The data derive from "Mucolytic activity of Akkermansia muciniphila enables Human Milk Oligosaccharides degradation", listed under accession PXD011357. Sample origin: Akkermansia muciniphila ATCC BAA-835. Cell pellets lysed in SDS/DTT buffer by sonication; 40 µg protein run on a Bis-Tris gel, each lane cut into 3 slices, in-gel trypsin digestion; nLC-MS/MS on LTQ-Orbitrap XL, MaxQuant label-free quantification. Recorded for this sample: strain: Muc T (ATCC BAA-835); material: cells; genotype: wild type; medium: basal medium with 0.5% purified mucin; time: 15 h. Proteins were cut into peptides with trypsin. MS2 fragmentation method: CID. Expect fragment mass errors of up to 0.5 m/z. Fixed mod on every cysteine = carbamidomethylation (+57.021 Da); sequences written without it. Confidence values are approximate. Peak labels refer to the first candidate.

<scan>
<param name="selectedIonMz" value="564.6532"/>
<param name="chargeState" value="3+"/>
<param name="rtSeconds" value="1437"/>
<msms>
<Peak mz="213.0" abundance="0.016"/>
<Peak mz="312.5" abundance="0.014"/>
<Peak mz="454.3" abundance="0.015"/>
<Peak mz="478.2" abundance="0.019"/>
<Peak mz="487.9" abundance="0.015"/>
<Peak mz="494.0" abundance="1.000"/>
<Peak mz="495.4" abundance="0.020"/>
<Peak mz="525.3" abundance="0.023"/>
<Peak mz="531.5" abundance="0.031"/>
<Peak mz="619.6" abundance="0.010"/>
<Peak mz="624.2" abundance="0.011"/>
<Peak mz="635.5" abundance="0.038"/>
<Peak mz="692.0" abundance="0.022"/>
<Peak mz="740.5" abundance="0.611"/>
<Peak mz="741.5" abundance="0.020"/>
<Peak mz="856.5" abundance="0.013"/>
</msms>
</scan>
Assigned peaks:
454.3	y4
525.3	y5 +A
635.5	y12++
692.0	y13++ +I
740.5	y14++ +P
494.0	y14+++
Sequences that fit:
1) VLPISDKVTDVAAAHR [probable]
PTMs: none
Calculated monoisotopic mass: 1690.9366 Da
Intensity explained: 91%
Source protein: Threonine--tRNA ligase (thrS, B2UMJ4)
Location: 533-548
Precursor neutral mass: 1690.938 Da